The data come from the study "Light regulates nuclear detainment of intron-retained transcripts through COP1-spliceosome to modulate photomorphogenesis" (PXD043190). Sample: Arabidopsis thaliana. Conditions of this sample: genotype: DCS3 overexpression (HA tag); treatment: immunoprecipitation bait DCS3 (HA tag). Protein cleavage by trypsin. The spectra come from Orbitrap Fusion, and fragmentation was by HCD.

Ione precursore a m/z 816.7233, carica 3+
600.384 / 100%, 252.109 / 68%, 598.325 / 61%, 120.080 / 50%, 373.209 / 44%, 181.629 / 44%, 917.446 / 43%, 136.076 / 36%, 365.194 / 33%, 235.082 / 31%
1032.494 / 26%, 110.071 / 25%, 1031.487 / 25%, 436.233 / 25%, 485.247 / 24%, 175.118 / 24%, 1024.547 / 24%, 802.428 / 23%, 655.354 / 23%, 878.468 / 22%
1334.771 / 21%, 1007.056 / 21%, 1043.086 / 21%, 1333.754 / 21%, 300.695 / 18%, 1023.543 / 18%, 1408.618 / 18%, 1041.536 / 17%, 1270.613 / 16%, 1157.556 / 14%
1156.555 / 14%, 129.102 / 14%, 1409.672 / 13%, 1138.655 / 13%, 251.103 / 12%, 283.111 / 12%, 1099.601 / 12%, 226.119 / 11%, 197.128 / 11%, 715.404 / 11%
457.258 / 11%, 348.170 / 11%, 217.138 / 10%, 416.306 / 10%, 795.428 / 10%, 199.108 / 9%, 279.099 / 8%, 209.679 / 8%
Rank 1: RGDGVLGFDNFNDYYDPSLKR
Reliability: almost certain, 99%
Mods: none | Formula: C109H158N30O35 | Calculated monoisotopic mass: 2447.1506 Da | Error: -1.0 ppm | Bonds covered: 14 of 20 | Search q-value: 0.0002 | From protein: UDP-glucuronate 4-epimerase 6 (GAE6, Q9LIS3) | Position in protein: 134-154
Marked peaks:
600.384  y5
598.325  b6
120.080  immonium F
917.446  b9
136.076  immonium Y
1032.494  b10 isotope
1031.487  b10
485.247  b5
175.118  y1
802.428  b8
655.354  b7
878.468  y7
300.695  y5^2+
1023.543  y8-H2O
1041.536  y8
1270.613  y10
1157.556  y9 isotope
1156.555  y9
251.103  internal DY-CO
715.404  y6
416.306  y3
279.099  internal DY